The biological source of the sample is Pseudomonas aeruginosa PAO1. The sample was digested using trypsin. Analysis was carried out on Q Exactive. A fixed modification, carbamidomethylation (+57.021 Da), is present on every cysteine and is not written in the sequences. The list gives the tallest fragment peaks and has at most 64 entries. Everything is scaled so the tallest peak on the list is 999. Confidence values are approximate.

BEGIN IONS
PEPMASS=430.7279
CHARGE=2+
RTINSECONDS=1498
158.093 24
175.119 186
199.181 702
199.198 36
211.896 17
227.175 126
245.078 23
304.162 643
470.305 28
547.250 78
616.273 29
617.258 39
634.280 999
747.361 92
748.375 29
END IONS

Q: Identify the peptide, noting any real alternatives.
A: LISGADER
Assignment confidence: 0.99
Competing matches: none

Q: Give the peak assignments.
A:
mz,ion
158.093,y1-NH3
175.119,y1
199.181,a2
227.175,b2
245.078,internal-DE
304.162,y2
547.250,y5
616.273,y6-H2O
617.258,y6-NH3
634.280,y6
747.361,y7

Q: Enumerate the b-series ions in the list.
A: b2.

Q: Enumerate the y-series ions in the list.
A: y1, y2, y5, y6 and y7.